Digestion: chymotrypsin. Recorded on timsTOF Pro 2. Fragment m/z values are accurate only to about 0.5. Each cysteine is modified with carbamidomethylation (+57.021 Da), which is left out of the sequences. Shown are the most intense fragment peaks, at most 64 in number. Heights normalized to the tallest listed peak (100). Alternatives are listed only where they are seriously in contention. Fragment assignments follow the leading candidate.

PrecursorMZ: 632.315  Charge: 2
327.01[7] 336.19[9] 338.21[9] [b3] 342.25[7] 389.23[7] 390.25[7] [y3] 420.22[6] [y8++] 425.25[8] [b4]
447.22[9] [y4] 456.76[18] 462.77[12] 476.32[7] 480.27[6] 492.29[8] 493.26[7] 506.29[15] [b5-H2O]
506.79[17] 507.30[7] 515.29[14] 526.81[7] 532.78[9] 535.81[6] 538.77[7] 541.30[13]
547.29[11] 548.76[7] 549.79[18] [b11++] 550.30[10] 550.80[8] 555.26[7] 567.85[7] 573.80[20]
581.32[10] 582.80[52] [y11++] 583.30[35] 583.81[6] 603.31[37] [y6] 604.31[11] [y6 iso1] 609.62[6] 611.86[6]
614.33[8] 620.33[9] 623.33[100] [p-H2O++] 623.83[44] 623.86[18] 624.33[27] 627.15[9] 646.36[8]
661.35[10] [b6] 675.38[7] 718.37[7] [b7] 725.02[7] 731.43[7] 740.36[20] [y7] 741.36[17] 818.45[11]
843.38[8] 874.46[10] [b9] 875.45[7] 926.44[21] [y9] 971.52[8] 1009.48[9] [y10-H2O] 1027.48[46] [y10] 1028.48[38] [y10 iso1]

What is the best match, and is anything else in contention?
VHTSVHGVGHSF
ID confidence: 0.99
Also possible: none close

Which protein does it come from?
Phosphopentomutase (PGM2, Q96G03), residues 251 to 262.

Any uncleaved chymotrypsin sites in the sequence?
None.

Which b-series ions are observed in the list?
b3, b4, b6, b7, b9 and b11.